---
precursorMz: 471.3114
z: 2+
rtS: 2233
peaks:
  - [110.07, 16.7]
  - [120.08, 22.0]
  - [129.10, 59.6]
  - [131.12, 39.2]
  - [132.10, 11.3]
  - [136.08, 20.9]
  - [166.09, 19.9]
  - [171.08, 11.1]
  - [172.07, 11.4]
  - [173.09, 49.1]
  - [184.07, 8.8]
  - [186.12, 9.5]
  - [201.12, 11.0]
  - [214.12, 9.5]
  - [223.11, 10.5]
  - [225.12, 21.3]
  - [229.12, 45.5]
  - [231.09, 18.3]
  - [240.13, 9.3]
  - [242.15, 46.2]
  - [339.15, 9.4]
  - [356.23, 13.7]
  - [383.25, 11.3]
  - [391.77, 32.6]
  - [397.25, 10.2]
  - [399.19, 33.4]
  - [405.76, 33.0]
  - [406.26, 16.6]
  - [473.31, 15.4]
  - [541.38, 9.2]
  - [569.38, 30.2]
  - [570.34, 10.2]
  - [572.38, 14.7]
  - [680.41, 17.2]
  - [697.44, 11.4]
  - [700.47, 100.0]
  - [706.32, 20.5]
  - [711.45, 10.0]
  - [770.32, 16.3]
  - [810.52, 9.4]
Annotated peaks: {"132.10": "y(1)", "225.12": "b(2)-NH3", "242.15": "b(2)", "356.23": "b(6)²⁺", "397.25": "b(7)-NH3²⁺", "405.76": "b(7)²⁺", "406.26": "y(7)-NH3²⁺", "473.31": "y(4)", "572.38": "y(5)", "700.47": "y(6)", "711.45": "b(6)", "810.52": "b(7)"}
Possible peptides:
- LQKVKNVL - 99%
Modified residues: none
Formula: C43H80N12O11
Mass error: +1.4 ppm
Species: Homo sapiens
Precursor neutral mass: 940.608 Da
Order not fixed by the main ion series: L1-Q2, K5-N6

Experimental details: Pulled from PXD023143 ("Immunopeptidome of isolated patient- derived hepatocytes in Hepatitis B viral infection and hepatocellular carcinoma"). This one is from Homo sapiens. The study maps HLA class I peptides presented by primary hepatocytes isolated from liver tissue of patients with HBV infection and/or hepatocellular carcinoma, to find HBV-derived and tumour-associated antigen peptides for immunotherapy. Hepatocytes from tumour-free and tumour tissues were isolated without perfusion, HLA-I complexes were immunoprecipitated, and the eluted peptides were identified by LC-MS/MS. Sample conditions: extract: HLA-I bound peptides (immunoprecipitation). There was no protease digestion in this experiment. Instrument used: Orbitrap Fusion Lumos. Fragmentation used: HCD.